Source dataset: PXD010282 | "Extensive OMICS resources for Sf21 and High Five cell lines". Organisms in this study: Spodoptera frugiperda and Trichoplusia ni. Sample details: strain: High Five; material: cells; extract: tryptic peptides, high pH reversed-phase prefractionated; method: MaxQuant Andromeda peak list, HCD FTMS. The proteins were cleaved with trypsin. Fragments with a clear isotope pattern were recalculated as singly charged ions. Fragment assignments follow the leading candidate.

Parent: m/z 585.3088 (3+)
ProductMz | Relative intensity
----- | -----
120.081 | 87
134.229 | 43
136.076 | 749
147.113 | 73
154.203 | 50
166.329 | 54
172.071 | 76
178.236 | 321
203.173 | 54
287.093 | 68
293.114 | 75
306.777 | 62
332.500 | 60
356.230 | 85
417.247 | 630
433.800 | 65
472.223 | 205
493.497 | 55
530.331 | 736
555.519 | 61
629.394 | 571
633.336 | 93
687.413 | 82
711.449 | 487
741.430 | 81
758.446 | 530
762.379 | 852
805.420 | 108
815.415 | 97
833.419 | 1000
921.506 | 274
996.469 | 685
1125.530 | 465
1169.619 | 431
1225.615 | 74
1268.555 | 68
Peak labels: 147.113 y1 +K, 417.247 y4 +GNV, 530.331 y5 +L, 629.394 y6 +V, 758.446 y7 +E, 921.506 y8 +Y, 633.336 b5, 762.379 b6 +E, 833.419 b7 +A, 1125.530 b9 +YE, 815.415 b7-H2O, 805.420 a7, 172.071 internal GN, 293.114 internal YE, 120.081 F immonium, 136.076 Y immonium
Proposed sequence: FRDITEAYEVLGNVK
Match confidence: 99%
Theoretical neutral mass: 1752.9046 Da; Precursor error: -0.0 ppm; Matched intensity: 67%; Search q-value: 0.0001; Source protein: DnaJ homolog subfamily C member 30-like (LOC113502813, A0A7E5WI02); Organism: Trichoplusia ni; Precursor neutral mass: 1752.905 Da; Residues whose order the peaks leave open: F1-T5, G12-V14